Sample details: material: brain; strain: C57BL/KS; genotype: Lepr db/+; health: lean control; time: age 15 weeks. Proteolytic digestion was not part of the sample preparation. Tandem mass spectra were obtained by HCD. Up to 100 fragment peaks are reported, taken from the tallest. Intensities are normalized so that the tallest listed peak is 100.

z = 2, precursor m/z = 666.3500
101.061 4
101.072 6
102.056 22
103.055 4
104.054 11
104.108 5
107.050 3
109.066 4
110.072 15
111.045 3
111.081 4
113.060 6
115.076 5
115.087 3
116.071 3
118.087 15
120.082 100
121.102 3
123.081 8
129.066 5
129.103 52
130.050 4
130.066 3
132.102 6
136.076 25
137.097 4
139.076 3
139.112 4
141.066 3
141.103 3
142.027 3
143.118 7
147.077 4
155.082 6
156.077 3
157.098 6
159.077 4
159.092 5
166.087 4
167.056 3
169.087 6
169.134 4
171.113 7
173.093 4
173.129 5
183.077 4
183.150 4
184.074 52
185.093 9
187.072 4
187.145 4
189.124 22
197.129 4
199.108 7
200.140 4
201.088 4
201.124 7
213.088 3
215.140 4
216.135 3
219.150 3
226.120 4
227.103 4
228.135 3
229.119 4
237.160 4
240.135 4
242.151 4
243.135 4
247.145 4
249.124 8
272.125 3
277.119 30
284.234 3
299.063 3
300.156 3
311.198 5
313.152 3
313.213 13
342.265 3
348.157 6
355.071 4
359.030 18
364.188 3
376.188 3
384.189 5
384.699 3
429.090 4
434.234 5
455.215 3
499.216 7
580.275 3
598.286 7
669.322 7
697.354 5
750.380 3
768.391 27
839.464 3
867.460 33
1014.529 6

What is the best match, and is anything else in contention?
VPSQADVAVFEAV (99%)

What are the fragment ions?
m/z 101.07: Q immonium
m/z 102.06: E immonium
m/z 118.09: y1+
m/z 120.08: F immonium
m/z 169.13: a2+
m/z 171.11: y2-H2O+
m/z 189.12: y2+
m/z 197.13: b2+
m/z 300.16: y3-H2O+
m/z 313.15: internal PSQ
m/z 348.16: internal FEA
m/z 376.19: internal VFE
m/z 384.19: internal PSQA
m/z 499.22: internal PSQAD
m/z 580.28: b6-H2O+
m/z 598.29: b6+
m/z 697.35: b7+
m/z 750.38: b8-H2O+
m/z 768.39: b8+
m/z 839.46: a9+
m/z 867.46: b9+
m/z 1014.53: b10+

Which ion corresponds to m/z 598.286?
The ion b6+ accounts for m/z 598.286: the first 6 residues (VPSQAD), charge 1+.